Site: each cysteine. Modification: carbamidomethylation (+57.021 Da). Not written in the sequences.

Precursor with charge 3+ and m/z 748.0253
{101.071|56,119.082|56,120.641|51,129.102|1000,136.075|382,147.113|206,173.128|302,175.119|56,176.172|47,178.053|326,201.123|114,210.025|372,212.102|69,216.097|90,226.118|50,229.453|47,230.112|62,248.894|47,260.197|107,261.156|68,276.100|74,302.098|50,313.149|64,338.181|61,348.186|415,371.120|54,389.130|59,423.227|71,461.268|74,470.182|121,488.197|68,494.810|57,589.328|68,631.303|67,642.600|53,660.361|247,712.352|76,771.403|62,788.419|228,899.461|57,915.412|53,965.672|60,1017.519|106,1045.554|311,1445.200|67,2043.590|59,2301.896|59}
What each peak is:
y1: 147.113
y2: 261.156
y3: 348.186
y4: 461.268
y5: 589.328
y6: 660.361
y7: 788.419
y9: 1017.519
b2: 201.123
y1-18: 129.102
y7-17: 771.403
y8-17: 899.461
a2: 173.128
internal-PNT: 313.149
immonium Q: 101.071
immonium Y: 136.075
Possible peptides:
1) TVKPNTNCYM(+15.99)TQQAQISNK: 99%
PTMs: oxidation on M10
Chemical formula: C92H152N28O33S2
Calculated monoisotopic mass: 2241.0518 Da
Precursor mass error: +1.0 ppm
Matched intensity: 55%
Bond coverage: 9 of 18
Protein match: PDZ domain-containing protein (sort1, Q54GL5)
Residues: 568-586
Precursor neutral mass: 2241.054 Da
Order not shown by the fragments: T1-V2, K3-M10, T11-Q12

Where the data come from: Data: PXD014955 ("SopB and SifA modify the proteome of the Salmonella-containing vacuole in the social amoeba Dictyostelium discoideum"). Organisms in this study: Dictyostelium discoideum and Salmonella enterica subsp. enterica serovar Typhimurium str. 14028S. Conditions of this sample: fraction: gel slice 1. Peptides were generated by digestion with trypsin. Mass spectrometer: Q Exactive. Fragmentation method: HCD.